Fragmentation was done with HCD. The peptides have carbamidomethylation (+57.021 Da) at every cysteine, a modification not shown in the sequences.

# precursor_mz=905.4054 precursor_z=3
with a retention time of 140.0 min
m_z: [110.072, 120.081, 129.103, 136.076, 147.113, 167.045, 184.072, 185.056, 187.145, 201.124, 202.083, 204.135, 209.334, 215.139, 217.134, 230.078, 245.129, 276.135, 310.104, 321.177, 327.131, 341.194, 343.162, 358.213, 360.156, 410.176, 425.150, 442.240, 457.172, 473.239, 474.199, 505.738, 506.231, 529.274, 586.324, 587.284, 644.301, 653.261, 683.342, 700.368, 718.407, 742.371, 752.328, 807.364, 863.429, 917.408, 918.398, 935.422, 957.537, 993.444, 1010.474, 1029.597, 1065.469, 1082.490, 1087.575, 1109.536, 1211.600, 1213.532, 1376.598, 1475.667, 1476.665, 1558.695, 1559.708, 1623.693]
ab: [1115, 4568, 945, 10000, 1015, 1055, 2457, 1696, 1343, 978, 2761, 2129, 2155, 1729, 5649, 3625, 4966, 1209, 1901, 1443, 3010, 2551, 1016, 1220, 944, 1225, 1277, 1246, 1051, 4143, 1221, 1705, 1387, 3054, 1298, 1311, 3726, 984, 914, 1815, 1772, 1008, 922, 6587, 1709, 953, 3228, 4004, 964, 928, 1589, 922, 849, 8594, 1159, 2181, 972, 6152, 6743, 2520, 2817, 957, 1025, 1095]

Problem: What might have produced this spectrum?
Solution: NDPFIDLNYM[Oxidation]VYMFQYDSTHGK
Est. probability: 0.98
Other possibilities: none found

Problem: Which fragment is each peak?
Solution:
136.076,imm(Y)
1082.490,y9
1376.598,y11
807.364,y7
1213.532,y10
217.134,internal PF-CO
245.129,internal PF
120.081,imm(F)
473.239,internal DPFI
935.422,y8
644.301,y6
230.078,b2
918.398,y8-NH3
529.274,y5
327.131,b3
1476.665,y12 isotope
202.083,a2
341.194,y3
1475.667,y12
204.135,y2
310.104,b3-NH3
700.368,internal PFIDLN
587.284,b5
586.324,internal PFIDL
425.150,internal NYM[Oxidation]
442.240,y4
410.176,internal YM[Oxidation]V
474.199,b4
358.213,internal PFI
276.135,internal FQ
110.072,imm(H)
457.172,b4-NH3
1559.708,y13-CH4SO isotope
343.162,internal DLN
147.113,y1
1558.695,y13-CH4SO
917.408,y8-H2O
129.103,y1-H2O
360.156,internal DPF
1065.469,y9-NH3

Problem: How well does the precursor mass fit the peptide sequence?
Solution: m/z calculated: 905.4016. Resulting error: +4.2 ppm.

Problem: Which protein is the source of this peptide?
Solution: Glyceraldehyde-3-phosphate dehydrogenase (GAPDH, P04406), residues 34 to 55.

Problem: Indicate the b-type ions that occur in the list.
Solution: b2, b3, b4 and b5.